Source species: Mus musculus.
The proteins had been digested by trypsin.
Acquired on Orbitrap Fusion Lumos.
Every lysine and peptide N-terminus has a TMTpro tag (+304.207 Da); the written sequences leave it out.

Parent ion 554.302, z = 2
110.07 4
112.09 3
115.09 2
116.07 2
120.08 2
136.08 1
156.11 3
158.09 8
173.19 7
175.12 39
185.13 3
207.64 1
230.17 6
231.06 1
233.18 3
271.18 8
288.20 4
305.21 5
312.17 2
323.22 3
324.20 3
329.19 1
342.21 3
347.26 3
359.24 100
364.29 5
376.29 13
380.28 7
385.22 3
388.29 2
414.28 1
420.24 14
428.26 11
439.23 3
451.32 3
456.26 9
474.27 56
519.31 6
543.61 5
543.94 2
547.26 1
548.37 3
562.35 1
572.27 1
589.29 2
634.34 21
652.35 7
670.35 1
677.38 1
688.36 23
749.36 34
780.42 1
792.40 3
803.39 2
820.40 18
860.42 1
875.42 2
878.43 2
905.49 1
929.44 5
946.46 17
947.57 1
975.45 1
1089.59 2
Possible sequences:
1) DVDN(+0.98)ALR 99%
PTMs: deamidation on N4
Elemental formula: C40[13C]7H79N11[15N]2O17
Calculated monoisotopic mass: 1106.5892 Da
Share of listed intensity explained: 72%
Cleavages seen: 6 of 6
Protein: Talin-1 (Tln1, P26039)
Protein positions: 1208-1214
Protein's organism: Mus musculus
Ion assignments:
110.07 4 n/a
112.09 3 immonium R-NH3
115.09 2 n/a
116.07 2 n/a
120.08 2 n/a
136.08 1 n/a
156.11 3 n/a
158.09 8 y1-NH3
173.19 7 n/a
175.12 39 y1
185.13 3 int AL
207.64 1 n/a
230.17 6 n/a
231.06 1 int DN(+0.98)
233.18 3 n/a
271.18 8 y2-NH3
288.20 4 y2
305.21 5 intact tag
312.17 2 n/a
323.22 3 n/a
324.20 3 n/a
329.19 1 n/a
342.21 3 y3-NH3
347.26 3 n/a
359.24 100 y3
364.29 5 n/a
376.29 13 n/a
380.28 7 n/a
385.22 3 n/a
388.29 2 n/a
414.28 1 n/a
420.24 14 b1
428.26 11 n/a
439.23 3 n/a
451.32 3 n/a
456.26 9 y4-H2O
474.27 56 y4
519.31 6 b2
543.61 5 n/a
543.94 2 n/a
547.26 1 n/a
548.37 3 n/a
562.35 1 n/a
572.27 1 y5-NH3
589.29 2 y5
634.34 21 b3
652.35 7 n/a
670.35 1 y6-H2O
677.38 1 n/a
688.36 23 y6
749.36 34 b4
780.42 1 n/a
792.40 3 a5
803.39 2 n/a
820.40 18 b5
860.42 1 n/a
875.42 2 n/a
878.43 2 n/a
905.49 1 n/a
929.44 5 n/a
946.46 17 n/a
947.57 1 n/a
975.45 1 n/a
1089.59 2 n/a